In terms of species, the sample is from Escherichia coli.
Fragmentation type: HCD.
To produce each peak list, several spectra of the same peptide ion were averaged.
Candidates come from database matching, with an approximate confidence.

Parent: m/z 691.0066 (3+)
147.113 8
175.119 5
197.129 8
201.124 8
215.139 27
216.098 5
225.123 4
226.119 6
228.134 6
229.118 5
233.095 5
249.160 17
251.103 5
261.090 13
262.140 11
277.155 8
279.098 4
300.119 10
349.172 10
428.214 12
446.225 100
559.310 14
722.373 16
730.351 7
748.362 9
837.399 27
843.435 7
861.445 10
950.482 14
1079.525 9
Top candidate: YLSQAGAGLMELDYLPSDK, probability 99%
Protein match: LPS-assembly protein LptD (lptD, P31554)
Location: 278-296
Species: Escherichia coli
Residues whose order the peaks leave open: Y1-L2, S3-G8
Ions assigned:
147.113 8 y1
175.119 5 ?
197.129 8 ?
201.124 8 int. LS
215.139 27 ?
216.098 5 int. SQ
225.123 4 ?
226.119 6 ?
228.134 6 ?
229.118 5 int. LD
233.095 5 int. ME-28
249.160 17 a2
251.103 5 int. DY-28
261.090 13 int. ME
262.140 11 y2
277.155 8 b2
279.098 4 int. DY
300.119 10 int. PSD
349.172 10 y3
428.214 12 y4-18
446.225 100 y4
559.310 14 y5
722.373 16 y6
730.351 7 b8-18
748.362 9 b8
837.399 27 y7
843.435 7 b9-18
861.445 10 b9
950.482 14 y8
1079.525 9 y9